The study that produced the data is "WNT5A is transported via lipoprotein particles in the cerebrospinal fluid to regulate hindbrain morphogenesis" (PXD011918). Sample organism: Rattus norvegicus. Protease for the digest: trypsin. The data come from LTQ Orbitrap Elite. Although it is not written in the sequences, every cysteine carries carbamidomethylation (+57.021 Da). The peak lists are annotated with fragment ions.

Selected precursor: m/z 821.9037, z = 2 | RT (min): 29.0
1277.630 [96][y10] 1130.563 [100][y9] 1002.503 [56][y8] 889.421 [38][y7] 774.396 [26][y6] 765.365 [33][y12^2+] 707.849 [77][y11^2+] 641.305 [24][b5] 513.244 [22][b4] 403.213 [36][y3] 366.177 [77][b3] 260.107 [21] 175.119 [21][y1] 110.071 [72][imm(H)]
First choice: IDHFQLDNEKPMR, probability 0.99
Mods: none | Chemical formula: C71H111N21O22S | Monoisotopic mass: 1641.7933 Da | Precursor mass error: -0.3 ppm | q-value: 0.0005 | Taxon: Rattus norvegicus | Precursor neutral mass: 1641.793 Da | Residues whose order the peaks leave open: N8-K10, P11-M12